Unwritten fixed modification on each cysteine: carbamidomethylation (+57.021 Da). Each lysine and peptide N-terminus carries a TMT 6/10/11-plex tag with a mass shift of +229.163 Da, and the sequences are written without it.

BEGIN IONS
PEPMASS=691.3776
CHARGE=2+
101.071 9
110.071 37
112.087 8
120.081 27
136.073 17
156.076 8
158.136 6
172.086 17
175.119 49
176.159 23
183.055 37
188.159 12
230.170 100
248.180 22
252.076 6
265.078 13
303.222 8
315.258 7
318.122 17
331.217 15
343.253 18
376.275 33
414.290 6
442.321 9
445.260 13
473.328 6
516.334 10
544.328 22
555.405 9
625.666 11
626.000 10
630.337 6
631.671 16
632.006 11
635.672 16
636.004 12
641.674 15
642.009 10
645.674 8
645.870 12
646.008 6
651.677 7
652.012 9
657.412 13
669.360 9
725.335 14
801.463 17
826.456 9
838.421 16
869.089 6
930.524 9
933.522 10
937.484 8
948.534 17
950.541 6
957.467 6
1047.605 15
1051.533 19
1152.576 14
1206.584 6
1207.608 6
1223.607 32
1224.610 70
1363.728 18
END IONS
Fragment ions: 112.087: imm. R-NH3; 120.081: imm. F; 175.119: y1; 230.170: tag ion; 303.222: a1; 318.122: y2-NH3; 331.217: b1; 445.260: b2; 516.334: a3; 544.328: b3; 657.412: b4; 725.335: y6; 801.463: b6; 838.421: y7; 930.524: b7-H2O; 937.484: y8; 948.534: b7; 1047.605: b8; 1051.533: y9
ID: TNVLGSFVCR (0.99)
Formula: C57[13C]4H101N16[15N]O17S | Precursor mass error: +1.4 ppm | Bonds covered: 8 of 9 | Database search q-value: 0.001 | Source protein: EGF-like domain-containing protein (NEMVEDRAFT_v1g80370, A7RGE4) | Position in protein: 310-319 | Taxon: Nematostella vectensis

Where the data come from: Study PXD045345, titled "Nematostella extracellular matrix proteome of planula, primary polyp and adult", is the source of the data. Derived from Nematostella vectensis. Mesoglea decellularized with N-lauryl-sarcosinate and water washes; proteins solubilized in 1 M DTT at 90 °C, TCA precipitated, SP3 trypsin digestion, TMT10plex labelling pooled as TMT9plex, offline high pH RP fractionation, LC-MS/MS on Q Exactive. Experimental condition: material: decellularized mesoglea (extracellular matrix). Digestion was done with trypsin. Instrument for these spectra: Q Exactive.